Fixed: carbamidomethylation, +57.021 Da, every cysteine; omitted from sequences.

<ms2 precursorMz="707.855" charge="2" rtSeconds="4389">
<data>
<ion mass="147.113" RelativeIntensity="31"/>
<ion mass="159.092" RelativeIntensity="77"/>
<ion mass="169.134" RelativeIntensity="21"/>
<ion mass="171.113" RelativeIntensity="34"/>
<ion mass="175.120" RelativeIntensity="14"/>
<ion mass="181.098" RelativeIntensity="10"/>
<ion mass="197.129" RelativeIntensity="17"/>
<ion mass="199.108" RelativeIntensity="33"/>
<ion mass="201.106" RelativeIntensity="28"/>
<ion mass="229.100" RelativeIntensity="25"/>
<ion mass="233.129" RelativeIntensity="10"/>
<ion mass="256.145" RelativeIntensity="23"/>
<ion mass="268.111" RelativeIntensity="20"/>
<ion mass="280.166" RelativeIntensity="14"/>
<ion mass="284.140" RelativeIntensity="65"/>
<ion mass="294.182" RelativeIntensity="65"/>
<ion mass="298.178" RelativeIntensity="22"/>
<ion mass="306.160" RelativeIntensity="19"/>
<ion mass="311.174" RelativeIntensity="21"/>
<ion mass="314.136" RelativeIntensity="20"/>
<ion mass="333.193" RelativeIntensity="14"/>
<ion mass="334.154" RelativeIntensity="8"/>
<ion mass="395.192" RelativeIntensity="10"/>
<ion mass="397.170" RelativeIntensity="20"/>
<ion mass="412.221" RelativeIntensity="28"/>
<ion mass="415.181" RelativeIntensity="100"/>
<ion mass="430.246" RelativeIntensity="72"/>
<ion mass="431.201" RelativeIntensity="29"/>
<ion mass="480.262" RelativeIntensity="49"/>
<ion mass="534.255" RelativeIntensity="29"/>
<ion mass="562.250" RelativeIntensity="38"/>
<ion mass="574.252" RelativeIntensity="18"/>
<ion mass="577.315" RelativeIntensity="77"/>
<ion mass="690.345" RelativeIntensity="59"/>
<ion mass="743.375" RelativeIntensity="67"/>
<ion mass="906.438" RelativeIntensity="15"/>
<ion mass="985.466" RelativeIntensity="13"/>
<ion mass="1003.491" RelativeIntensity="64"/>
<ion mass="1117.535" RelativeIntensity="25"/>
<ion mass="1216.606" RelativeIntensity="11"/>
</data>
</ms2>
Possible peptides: {"TPVNPYPTDPWK": 0.99}
PTMs: none
Molecular formula: C67H95N15O19
Calculated mass: 1413.6929 Da
Backbone bonds with an ion: 8 of 11
Precursor neutral mass: 1413.695 Da
Order not fixed by the main ion series: T1-P2, P7-D9
Annotation:
147.113: y1
159.092: W immonium
169.134: internal-PV-CO
171.113: a2
181.098: b2-H2O
197.129: internal-PV
199.108: b2
256.145: internal-PW-CO
280.166: b3-H2O
284.140: internal-PW
298.178: b3
311.174: internal-PVN
314.136: internal-PTD
333.193: y2
395.192: b4-NH3
412.221: b4
430.246: y3
574.252: internal-PYPTD
743.375: y6
906.438: y7
985.466: b9
1003.491: y8
1117.535: y9
1216.606: y10

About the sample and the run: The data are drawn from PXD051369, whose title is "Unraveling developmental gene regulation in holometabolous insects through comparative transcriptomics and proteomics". Taxon: Bombyx mori. Conditions of this sample: material: whole animal; time: pupa, day 3 post-pupation; stage: pupa. The protein sample was treated with trypsin for digestion. Acquired on Orbitrap Exploris 480 with HCD.